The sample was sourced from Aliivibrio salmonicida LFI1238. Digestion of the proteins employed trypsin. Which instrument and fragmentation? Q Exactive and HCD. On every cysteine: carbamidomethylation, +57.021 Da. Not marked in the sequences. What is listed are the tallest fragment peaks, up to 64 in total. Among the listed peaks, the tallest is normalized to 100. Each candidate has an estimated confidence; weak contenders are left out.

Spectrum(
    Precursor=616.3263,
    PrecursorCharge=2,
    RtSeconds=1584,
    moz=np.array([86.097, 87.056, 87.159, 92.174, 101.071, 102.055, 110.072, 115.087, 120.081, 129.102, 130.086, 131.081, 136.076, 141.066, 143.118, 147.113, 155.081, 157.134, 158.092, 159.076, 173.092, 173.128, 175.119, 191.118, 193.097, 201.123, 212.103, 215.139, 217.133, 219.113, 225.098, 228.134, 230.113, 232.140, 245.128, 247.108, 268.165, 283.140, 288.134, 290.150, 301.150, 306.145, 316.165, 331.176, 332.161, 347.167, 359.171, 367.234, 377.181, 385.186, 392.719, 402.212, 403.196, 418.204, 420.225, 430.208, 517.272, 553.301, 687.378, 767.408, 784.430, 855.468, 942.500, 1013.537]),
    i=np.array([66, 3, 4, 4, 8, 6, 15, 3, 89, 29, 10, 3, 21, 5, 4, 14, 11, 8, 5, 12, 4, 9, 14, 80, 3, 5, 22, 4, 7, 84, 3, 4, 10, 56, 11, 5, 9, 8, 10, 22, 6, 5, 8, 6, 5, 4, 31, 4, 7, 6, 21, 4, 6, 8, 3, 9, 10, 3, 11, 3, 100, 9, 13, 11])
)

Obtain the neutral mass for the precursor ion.
The calculation (m/z − 1.00728) × 2 returns 1230.638 Da.

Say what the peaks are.
175.119 is y1+, 232.140 is y2+, 347.167 is y3+, 418.204 is y4+, 517.272 is y5+, 687.378 is y7+, 784.430 is y8+, 392.719 is y8++, 855.468 is y9+, 942.500 is y10+, 1013.537 is y11+, 219.113 is b2+, 290.150 is b3+, 377.181 is b4+, 158.092 is y1-NH3+, 767.408 is y8-NH3+, 359.171 is b4-H2O+, 430.208 is b5-H2O+, 191.118 is a2+, 131.081 is internal AS-CO, 141.066 is internal AS-H2O, 155.081 is internal PG, 159.076 is internal AS, 212.103 is internal ASA-H2O, 230.113 is internal ASA, 268.165 is internal PGL, 288.134 is internal FAS-H2O, 306.145 is internal FAS, 367.234 is internal PGLV, 553.301 is internal PGLVAD, 86.097 is immonium L/I, 120.081 is immonium F

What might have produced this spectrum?
AFASAPGLVADGR (0.99)

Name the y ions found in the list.
y1, y2, y3, y4, y5, y7, y8, y9, y10 and y11.

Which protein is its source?
Cytidylate kinase (cmk, B6EIX9), residues 119 to 131.